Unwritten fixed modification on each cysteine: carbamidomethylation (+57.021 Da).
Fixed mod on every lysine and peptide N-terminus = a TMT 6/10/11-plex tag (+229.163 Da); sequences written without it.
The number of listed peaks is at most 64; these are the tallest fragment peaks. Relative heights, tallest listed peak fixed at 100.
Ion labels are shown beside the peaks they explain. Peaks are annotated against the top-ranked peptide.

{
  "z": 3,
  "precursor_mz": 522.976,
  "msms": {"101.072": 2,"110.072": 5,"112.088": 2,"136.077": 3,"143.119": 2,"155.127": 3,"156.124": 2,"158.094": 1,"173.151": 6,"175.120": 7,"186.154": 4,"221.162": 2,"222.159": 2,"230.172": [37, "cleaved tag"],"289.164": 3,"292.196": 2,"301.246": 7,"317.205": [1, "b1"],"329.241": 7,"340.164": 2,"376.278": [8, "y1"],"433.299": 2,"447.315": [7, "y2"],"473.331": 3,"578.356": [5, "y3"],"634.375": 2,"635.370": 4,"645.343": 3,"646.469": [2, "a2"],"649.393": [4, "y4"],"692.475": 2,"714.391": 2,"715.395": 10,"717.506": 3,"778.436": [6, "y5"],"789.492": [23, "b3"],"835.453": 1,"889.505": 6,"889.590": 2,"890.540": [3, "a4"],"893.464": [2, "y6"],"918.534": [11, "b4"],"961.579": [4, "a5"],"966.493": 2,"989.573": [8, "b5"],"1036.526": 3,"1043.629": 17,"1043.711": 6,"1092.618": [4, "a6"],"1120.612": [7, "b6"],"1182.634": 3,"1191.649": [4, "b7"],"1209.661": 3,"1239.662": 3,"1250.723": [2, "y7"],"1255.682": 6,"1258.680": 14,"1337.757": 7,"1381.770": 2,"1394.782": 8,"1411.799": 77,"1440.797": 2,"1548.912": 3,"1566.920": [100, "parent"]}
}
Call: SKDEAMAK
Posterior probability: 99%
Modifications: only the fixed ones; Chemical formula: C59[13C]12H122N13[15N]3O20S; Monoisotopic mass: 1565.9056 Da; Intensity explained: 48%; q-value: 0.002; Observed mass: 1565.906 Da

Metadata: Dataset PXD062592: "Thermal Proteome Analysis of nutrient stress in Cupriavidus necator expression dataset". This one is from Cupriavidus necator H16. Experimental condition: strain: H16; material: cells. Peptides were generated by digestion with trypsin. What were the spectra measured on? Q Exactive. These are deconvoluted peaks, so an ion of higher charge, the precursor included, can appear at its 1+ m/z.